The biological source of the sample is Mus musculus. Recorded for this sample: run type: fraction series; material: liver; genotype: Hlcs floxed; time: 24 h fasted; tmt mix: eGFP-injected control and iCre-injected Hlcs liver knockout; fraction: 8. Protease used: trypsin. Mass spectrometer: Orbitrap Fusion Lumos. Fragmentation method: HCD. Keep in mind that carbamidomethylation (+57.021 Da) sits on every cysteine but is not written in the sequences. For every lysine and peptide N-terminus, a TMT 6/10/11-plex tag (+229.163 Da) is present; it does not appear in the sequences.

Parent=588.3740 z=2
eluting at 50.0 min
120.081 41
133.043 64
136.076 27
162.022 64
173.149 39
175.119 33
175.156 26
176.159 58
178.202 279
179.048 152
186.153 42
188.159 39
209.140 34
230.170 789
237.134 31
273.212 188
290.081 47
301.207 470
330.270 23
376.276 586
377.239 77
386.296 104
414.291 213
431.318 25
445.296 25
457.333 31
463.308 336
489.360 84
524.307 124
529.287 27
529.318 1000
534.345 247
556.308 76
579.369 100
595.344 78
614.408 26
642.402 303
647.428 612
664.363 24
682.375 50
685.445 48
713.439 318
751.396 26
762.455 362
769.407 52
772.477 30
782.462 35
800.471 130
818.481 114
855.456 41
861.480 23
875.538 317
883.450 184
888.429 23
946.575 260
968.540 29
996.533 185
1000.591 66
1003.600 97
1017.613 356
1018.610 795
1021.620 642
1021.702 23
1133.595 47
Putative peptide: AIDLASK (prob. 0.99)
Formula: C47[13C]8H96N10[15N]2O15
Monoisotopic mass: 1174.7327 Da
Precursor mass error: +0.6 ppm
Matched intensity: 58%
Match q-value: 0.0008
Source protein: Vacuolar protein sorting-associated protein 4B (Vps4b, P46467)
Protein's organism: Mus musculus
Precursor neutral mass: 1174.733 Da
Order taken from the database: none
Ions assigned:
120.081 41 "n/a"
133.043 64 "n/a"
136.076 27 "n/a"
162.022 64 "n/a"
173.149 39 "n/a"
175.119 33 "n/a"
175.156 26 "n/a"
176.159 58 "n/a"
178.202 279 "n/a"
179.048 152 "n/a"
186.153 42 "n/a"
188.159 39 "n/a"
209.140 34 "n/a"
230.170 789 "tag ion"
237.134 31 "n/a"
273.212 188 "a1"
290.081 47 "n/a"
301.207 470 "b1"
330.270 23 "n/a"
376.276 586 "y1"
377.239 77 "n/a"
386.296 104 "a2"
414.291 213 "b2"
431.318 25 "n/a"
445.296 25 "y2-H2O"
457.333 31 "n/a"
463.308 336 "y2"
489.360 84 "n/a"
524.307 124 "n/a"
529.287 27 "n/a"
529.318 1000 "b3"
534.345 247 "y3"
556.308 76 "n/a"
579.369 100 "precursor-H2O^2"
595.344 78 "n/a"
614.408 26 "a4"
642.402 303 "b4"
647.428 612 "y4"
664.363 24 "n/a"
682.375 50 "n/a"
685.445 48 "a5"
713.439 318 "b5"
751.396 26 "n/a"
762.455 362 "y5"
769.407 52 "n/a"
772.477 30 "a6"
782.462 35 "b6-H2O"
800.471 130 "b6"
818.481 114 "n/a"
855.456 41 "n/a"
861.480 23 "n/a"
875.538 317 "y6"
883.450 184 "n/a"
888.429 23 "n/a"
946.575 260 "n/a"
968.540 29 "n/a"
996.533 185 "n/a"
1000.591 66 "n/a"
1003.600 97 "n/a"
1017.613 356 "n/a"
1018.610 795 "n/a"
1021.620 642 "n/a"
1021.702 23 "n/a"
1133.595 47 "n/a"